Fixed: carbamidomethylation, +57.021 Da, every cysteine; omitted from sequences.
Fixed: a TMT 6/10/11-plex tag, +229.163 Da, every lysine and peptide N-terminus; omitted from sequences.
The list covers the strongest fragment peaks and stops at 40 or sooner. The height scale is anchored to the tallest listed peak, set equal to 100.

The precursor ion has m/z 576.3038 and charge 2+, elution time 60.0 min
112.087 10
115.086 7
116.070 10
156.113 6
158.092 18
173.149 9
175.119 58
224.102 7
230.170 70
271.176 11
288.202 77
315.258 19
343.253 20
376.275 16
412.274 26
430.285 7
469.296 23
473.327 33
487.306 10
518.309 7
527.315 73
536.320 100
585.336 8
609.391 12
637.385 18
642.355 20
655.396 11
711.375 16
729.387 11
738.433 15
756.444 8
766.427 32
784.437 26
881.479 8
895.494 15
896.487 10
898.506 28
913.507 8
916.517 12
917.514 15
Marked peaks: 175.12 y1 +R, 288.20 y2 +L, 585.34 y5 +PAE, 642.36 y6 +G, 343.25 b1 +L, 158.09 y1-NH3, 271.18 y2-NH3, 711.38 y7-H3PO4, 412.27 b2-H3PO4, 469.30 b3-H3PO4, 637.39 b5-H3PO4, 766.43 b6-H3PO4, 315.26 a1, 527.32 parent-H3PO4^2, 112.09 immonium R-NH3, 230.17 intact tag
Potential peptides:
* LS[Phospho]GPAELR | 99%
PTMs: phosphorylation on S2
Calculated monoisotopic mass: 1150.5950 Da
Precursor mass error: -1.7 ppm
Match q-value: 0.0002
Precursor neutral mass: 1150.593 Da
Residues the ladder does not order: P4-E6

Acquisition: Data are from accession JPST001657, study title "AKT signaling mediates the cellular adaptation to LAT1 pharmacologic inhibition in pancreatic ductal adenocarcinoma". The sample is from Homo sapiens. enzyme=trypsin. The data come from Q Exactive.